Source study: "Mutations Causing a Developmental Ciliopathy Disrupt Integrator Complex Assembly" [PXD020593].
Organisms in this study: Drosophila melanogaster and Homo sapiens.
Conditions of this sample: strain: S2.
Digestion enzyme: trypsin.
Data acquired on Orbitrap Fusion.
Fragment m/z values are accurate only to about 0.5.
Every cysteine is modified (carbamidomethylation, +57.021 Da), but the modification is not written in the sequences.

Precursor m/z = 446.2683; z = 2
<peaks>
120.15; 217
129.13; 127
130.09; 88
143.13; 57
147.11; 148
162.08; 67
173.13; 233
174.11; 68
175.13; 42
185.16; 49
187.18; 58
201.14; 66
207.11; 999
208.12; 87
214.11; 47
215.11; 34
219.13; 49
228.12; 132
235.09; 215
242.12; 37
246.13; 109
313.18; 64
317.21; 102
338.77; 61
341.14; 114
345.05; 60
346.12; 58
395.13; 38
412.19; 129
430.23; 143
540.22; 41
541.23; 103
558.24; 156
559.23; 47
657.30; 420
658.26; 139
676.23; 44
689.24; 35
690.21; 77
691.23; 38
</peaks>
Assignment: SFVQLAVK (very high, 99%)
PTMs: none | Mass error: -0.6 ppm | Matched intensity: 63% | Bonds covered: 5 of 7 | Protein's organism: Drosophila melanogaster | Measured neutral mass: 890.522 Da | Order not fixed by the main ion series: S1-F2, V3-Q4
Annotation:
mz,ion
120.15,F immonium
129.13,y1-H2O
147.11,y1
207.11,a2
228.12,y2-H2O
235.09,b2
246.13,y2
317.21,y3
430.23,y4
541.23,y5-NH3
558.24,y5 or b5-NH3
657.30,y6
658.26,y6 M+1